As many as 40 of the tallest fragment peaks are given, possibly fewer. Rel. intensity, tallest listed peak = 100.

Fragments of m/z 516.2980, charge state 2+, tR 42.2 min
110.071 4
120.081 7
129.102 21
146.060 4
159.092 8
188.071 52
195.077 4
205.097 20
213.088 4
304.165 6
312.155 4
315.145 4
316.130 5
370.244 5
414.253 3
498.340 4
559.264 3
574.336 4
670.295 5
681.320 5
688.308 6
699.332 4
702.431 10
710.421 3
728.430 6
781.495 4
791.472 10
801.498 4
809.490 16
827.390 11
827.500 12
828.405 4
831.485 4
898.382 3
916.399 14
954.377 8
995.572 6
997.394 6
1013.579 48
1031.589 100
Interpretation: ETVKAAKVW, firm, 99%
Precursor mass error: +0.3 ppm
From protein: HAUS augmin-like complex subunit 4 (HAUS4, Q9H6D7)
Neutral mass: 1030.581 Da
Residues the ladder does not order: E1-T2, A5-K7
Fragment annotation: 159.092 -> imm(W) | 205.097 -> y(1) | 213.088 -> b(2)-18 | 304.165 -> y(2) | 312.155 -> b(3)-18 | 370.244 -> internal-VKAA | 414.253 -> b(8)(2+) | 574.336 -> y(5) | 702.431 -> y(6) | 710.421 -> b(7)-18 | 728.430 -> b(7) | 801.498 -> y(7) | 809.490 -> b(8)-18 | 827.500 -> b(8) | 1031.589 -> prec

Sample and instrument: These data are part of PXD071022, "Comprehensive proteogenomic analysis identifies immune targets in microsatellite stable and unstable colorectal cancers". Source species: Homo sapiens. Sample details: material: primary tumor tissue (colon); clinical group: colorectal adenocarcinoma; extract: HLA class I peptides (W6/32 immunoprecipitation). The peptides went into the measurement without being digested by a protease. Acquisition instrument: Orbitrap Ascend.